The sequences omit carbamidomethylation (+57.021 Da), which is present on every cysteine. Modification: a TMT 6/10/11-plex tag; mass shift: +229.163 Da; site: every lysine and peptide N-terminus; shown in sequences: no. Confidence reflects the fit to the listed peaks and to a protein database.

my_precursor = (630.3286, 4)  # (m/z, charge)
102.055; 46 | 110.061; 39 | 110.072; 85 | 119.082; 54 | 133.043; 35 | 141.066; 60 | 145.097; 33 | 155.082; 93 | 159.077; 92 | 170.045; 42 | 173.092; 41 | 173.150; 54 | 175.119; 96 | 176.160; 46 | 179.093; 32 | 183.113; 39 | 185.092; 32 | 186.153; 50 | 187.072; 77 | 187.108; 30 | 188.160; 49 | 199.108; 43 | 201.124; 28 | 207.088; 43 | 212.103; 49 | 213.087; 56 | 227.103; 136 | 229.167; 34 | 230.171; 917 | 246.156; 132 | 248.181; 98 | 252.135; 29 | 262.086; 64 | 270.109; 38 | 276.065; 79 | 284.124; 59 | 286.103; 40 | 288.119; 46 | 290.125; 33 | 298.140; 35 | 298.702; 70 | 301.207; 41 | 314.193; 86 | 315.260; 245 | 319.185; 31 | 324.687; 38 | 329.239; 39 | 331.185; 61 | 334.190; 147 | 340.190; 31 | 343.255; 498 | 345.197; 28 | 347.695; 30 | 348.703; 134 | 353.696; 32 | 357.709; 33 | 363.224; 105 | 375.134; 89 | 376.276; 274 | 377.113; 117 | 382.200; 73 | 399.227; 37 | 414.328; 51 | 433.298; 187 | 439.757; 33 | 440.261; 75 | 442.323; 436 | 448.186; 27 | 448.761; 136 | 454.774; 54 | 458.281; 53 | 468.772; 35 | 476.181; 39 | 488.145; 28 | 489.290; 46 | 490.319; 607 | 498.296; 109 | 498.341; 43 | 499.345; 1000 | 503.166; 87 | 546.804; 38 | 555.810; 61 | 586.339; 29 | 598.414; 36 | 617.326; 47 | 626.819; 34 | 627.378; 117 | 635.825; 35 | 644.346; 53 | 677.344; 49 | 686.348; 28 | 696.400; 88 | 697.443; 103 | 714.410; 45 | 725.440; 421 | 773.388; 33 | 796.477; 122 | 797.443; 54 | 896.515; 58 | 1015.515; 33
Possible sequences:
  IVGPEATGETCDVVM(ox)SHGGK	probable
PTMs: oxidation on M15
Backbone bonds with an ion: 10 of 19
Stretches of unproven order: P4-E5, T7-M15
Matched peaks:
499.345,b3
230.171,whole tag
490.319,y3
343.255,b1
442.323,b2
725.440,b5
376.276,y1
315.260,a1
433.298,y2
227.103,internal-PE
348.703,y5-18^2
796.477,b6
627.378,y4
377.113,internal-TCD
697.443,a5
155.082,internal-GP
159.077,internal-TG
375.134,internal-CDV
696.400,y5-18
314.193,y4^2
110.072,imm H
276.065,internal-CD
187.072,internal-GE
262.086,internal-TC
141.066,internal-TG-18
284.124,internal-GPE
896.515,y7-64
797.443,y6-64
414.328,a2
102.055,imm E
288.119,internal-TGE
714.410,y5
199.108,internal-PE-28
173.092,internal-AT
476.181,internal-TCDV
270.109,internal-TGE-18
298.140,internal-PEA
133.043,imm C(cam)
357.709,y5^2
145.097,internal-AT-28

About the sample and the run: Sampled organism(s): Emiliania huxleyi. For digestion, trypsin was used. Note that the data were acquired on Q Exactive HF with HCD fragmentation.